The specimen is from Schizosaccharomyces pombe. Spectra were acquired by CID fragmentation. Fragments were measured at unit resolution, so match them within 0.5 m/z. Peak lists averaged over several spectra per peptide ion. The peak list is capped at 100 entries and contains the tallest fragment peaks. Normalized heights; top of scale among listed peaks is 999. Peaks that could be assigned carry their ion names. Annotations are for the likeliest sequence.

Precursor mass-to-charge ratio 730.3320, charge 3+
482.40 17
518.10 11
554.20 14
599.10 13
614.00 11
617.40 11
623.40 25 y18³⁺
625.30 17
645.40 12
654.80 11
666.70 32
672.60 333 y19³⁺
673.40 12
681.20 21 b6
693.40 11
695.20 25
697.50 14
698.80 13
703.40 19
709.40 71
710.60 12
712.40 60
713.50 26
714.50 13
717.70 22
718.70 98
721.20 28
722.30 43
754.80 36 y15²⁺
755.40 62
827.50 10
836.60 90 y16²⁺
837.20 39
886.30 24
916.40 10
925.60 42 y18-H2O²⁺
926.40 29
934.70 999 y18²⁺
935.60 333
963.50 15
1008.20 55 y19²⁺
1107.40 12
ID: SSM[Oxidation]PVYSNSIGSPSAHSSSYK - high, 90%
Elemental formula: C92H141N25O35S
Matched intensity: 58%
Cleavages seen: 4 of 20
Taxon: Schizosaccharomyces pombe
Residues the ladder does not order: P4-V5, S7-K21